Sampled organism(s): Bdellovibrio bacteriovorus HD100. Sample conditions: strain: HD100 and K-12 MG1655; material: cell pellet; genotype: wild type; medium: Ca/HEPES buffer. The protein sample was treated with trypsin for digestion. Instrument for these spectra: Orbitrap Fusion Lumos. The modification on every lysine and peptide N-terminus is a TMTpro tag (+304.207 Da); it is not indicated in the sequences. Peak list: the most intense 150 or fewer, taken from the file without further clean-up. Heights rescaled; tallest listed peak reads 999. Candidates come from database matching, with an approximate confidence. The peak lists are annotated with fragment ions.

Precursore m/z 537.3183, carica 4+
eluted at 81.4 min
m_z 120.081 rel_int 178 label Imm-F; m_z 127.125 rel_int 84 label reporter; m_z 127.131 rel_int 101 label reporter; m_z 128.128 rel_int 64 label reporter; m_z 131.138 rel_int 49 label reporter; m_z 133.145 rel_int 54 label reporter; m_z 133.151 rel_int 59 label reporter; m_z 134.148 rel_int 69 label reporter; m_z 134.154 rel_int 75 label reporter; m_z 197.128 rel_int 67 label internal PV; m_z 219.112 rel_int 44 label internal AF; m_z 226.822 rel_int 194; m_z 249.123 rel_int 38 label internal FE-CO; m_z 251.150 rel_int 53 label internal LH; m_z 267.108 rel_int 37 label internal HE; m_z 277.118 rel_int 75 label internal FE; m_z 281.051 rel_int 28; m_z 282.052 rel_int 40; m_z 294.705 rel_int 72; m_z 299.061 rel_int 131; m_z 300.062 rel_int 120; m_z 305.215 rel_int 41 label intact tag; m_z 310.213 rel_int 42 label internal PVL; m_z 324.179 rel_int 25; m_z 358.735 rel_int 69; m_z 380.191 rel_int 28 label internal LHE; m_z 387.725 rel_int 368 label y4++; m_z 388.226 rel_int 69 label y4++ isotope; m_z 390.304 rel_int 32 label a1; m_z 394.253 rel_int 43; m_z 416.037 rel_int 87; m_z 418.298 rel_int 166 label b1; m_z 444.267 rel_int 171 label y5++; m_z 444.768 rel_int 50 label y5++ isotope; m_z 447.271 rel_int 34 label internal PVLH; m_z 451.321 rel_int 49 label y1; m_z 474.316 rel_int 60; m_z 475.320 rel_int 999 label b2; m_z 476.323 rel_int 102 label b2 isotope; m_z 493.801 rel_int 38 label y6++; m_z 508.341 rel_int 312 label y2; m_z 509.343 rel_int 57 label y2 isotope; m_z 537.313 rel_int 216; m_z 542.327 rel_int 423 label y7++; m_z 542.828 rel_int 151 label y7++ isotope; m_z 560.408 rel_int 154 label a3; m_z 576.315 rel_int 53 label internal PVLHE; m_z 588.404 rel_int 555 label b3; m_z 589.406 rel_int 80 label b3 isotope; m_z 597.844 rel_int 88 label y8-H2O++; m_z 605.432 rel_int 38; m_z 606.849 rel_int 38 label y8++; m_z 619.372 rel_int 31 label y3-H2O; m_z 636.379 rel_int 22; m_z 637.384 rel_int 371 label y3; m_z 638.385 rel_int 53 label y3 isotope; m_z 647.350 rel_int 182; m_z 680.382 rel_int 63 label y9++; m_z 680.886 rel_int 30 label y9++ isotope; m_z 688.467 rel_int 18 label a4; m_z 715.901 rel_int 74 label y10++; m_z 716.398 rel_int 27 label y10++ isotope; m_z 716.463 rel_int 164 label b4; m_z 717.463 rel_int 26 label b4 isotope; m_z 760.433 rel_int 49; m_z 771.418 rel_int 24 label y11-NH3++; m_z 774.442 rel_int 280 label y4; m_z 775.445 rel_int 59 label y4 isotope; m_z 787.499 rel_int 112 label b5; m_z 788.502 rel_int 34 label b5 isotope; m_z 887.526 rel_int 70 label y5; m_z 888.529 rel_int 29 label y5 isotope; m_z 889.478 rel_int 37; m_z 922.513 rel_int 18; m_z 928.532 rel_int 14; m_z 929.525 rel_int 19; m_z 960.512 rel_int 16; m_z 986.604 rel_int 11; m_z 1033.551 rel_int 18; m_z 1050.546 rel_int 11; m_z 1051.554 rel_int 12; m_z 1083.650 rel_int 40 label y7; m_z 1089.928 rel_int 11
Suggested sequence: LGIQAFEPVLHEGK
Assignment confidence: 99%
Mods: only the fixed ones; Theoretical neutral mass: 2145.2443 Da; Error: -0.1 ppm; Matched intensity: 81%; Cleavages seen: 13 of 13; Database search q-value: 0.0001; From protein: DNA-directed RNA polymerase subunit beta' (rpoC, Q6MJ10); Location: 432-445; Protein's organism: Bdellovibrio bacteriovorus; Order not shown by the fragments: none